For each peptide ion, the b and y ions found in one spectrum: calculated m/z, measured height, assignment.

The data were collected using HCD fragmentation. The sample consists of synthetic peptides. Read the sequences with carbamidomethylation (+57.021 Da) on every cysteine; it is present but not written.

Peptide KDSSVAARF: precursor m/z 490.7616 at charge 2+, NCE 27
166.086 | 2 (y1)
244.129 | 21 (b2)
322.187 | 2 (y2)
331.161 | 5 (b3)
369.201 | 1 (y7^2)
393.224 | 7 (y3)
408.222 | 13 (b8^2)
418.193 | 2 (b4)
464.262 | 32 (y4)
517.262 | 6 (b5)
563.330 | 17 (y5)
588.299 | 3 (b6)
650.362 | 18 (y6)
659.336 | 2 (b7)
737.394 | 71 (y7)
852.421 | 100 (y8)

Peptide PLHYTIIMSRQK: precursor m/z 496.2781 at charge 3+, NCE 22
147.113 | 4 (y1)
211.144 | 17 (b2)
306.661 | 5 (b5^2)
325.176 | 8 (y5^2)
348.203 | 7 (b3)
363.203 | 5 (b6^2)
381.718 | 11 (y6^2)
419.745 | 6 (b7^2)
431.272 | 2 (y3)
438.260 | 4 (y7^2)
485.265 | 3 (b8^2)
488.784 | 5 (y8^2)
511.266 | 1 (b4)
518.305 | 16 (y4)
528.781 | 1 (b9^2)
570.316 | 28 (y9^2)
612.314 | 10 (b5)
638.845 | 100 (y10^2)
649.345 | 32 (y5)
670.861 | 4 (b11^2)
695.387 | 19 (y11^2)
725.398 | 17 (b6)
762.429 | 10 (y6)
838.482 | 6 (b7)
875.513 | 2 (y7)
976.561 | 2 (y8)

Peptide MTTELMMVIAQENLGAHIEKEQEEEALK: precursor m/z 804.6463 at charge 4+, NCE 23
147.113 | 2 (y1)
233.095 | 20 (b2)
260.197 | 1 (y2)
331.234 | 1 (y3)
334.143 | 2 (b3)
463.186 | 7 (b4)
552.283 | 2 (y9^2)
576.270 | 10 (b5)
589.319 | 1 (y5)
613.315 | 2 (y16^3)
656.329 | 1 (y17^3)
673.346 | 2 (y11^2)
699.015 | 5 (y18^3)
707.310 | 8 (b6)
718.362 | 3 (y6)
722.694 | 13 (y19^3)
741.875 | 2 (y12^2)
760.389 | 14 (y20^3)
777.394 | 5 (y13^2)
793.411 | 13 (y21^3)
805.905 | 100 (y14^2)
837.092 | 10 (y22^3)
838.351 | 4 (b7)
862.447 | 3 (y15^2)
876.422 | 1 (b23^3)
919.468 | 21 (y16^2)
937.419 | 6 (b8)
961.481 | 3 (y25^3)
975.463 | 2 (y8)
983.989 | 9 (y17^2)
992.489 | 2 (b18^2)
995.163 | 5 (y26^3)
1048.019 | 9 (y18^2)
1050.503 | 3 (b9)
1083.537 | 17 (y19^2)
1140.079 | 9 (y20^2)
1189.614 | 3 (y21^2)
1255.134 | 2 (y22^2)

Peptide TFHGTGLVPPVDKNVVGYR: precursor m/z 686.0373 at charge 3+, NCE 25
175.119 | 7 (y1)
386.182 | 15 (b3)
418.243 | 5 (y7^2)
443.204 | 3 (b4)
455.743 | 4 (b9^2)
494.272 | 6 (y4)
544.251 | 5 (b5)
573.817 | 4 (y10^2)
601.273 | 4 (b6)
622.343 | 100 (y11^2)
671.878 | 3 (y12^2)
707.383 | 7 (y6)
714.357 | 14 (b7)
756.930 | 8 (y14^2)
813.425 | 43 (b8)
835.478 | 3 (y7)
835.965 | 19 (y16^2)
904.494 | 9 (y17^2)
950.505 | 7 (y8)
1146.627 | 9 (y10)
1243.679 | 10 (y11)

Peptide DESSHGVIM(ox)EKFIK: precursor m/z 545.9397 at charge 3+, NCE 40
147.113 | 100 (y1)
204.136 | 6 (y3^2)
245.077 | 71 (b2)
260.197 | 37 (y2)
307.114 | 4 (b6^2)
332.109 | 7 (b3)
406.223 | 6 (y6^2)
407.265 | 26 (y3)
462.765 | 6 (y7^2)
535.360 | 22 (y4)
556.200 | 8 (b5)
609.339 | 12 (y10^2)
613.221 | 38 (b6)
664.403 | 24 (y5)
688.811 | 4 (b12^2)
696.371 | 10 (y12^2)
712.290 | 37 (b7)
811.438 | 16 (y6)
825.374 | 17 (b8)
924.522 | 9 (y7)
972.409 | 4 (b9)
1080.612 | 6 (y9)

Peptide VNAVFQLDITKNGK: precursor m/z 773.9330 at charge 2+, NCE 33
147.113 | 10 (y1)
204.134 | 6 (y2)
214.119 | 47 (b2)
285.156 | 100 (b3)
318.177 | 15 (y3)
384.224 | 10 (b4)
446.272 | 10 (y4)
531.293 | 5 (b5)
547.320 | 16 (y5)
582.325 | 12 (y10^2)
631.859 | 7 (y11^2)
660.404 | 13 (y6)
667.377 | 10 (y12^2)
775.431 | 20 (y7)
888.515 | 28 (y8)
1000.546 | 6 (b9)
1016.573 | 17 (y9)
1163.642 | 52 (y10)
1262.710 | 9 (y11)
1333.747 | 5 (y12)

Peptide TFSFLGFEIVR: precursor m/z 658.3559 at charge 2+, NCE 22
175.119 | 9 (y1)
249.123 | 53 (b2)
274.187 | 7 (y2)
336.155 | 17 (b3)
387.271 | 5 (y3)
483.224 | 11 (b4)
490.782 | 1 (y8^2)
516.314 | 10 (y4)
534.298 | 9 (y9^2)
596.308 | 20 (b5)
607.832 | 6 (y10^2)
653.329 | 4 (b6)
663.382 | 17 (y5)
720.404 | 100 (y6)
833.488 | 36 (y7)
929.440 | 2 (b8)
980.556 | 21 (y8)
1042.524 | 2 (b9)
1067.588 | 81 (y9)

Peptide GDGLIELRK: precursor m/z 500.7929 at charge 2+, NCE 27
147.113 | 6 (y1)
173.056 | 9 (b2)
230.077 | 29 (b3)
273.174 | 1 (y4^2)
303.214 | 7 (y2)
329.716 | 13 (y5^2)
343.161 | 33 (b4)
386.258 | 12 (y6^2)
414.769 | 100 (y7^2)
416.298 | 23 (y3)
427.740 | 1 (b8^2)
456.245 | 7 (b5)
472.282 | 14 (y8^2)
545.341 | 63 (y4)
585.288 | 2 (b6)
658.425 | 75 (y5)
698.372 | 1 (b7)
771.509 | 3 (y6)
828.530 | 8 (y7)
854.473 | 4 (b8)

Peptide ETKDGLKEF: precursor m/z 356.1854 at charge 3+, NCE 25
166.086 | 40 (y1)
268.658 | 6 (y4^2)
295.129 | 4 (y2)
297.168 | 2 (y5^2)
386.714 | 3 (b7^2)
418.729 | 10 (y7^2)
423.224 | 100 (y3)
451.235 | 6 (b8^2)
469.253 | 13 (y8^2)
531.241 | 1 (b5)
536.308 | 8 (y4)
593.329 | 5 (y5)
708.356 | 5 (y6)
772.420 | 1 (b7)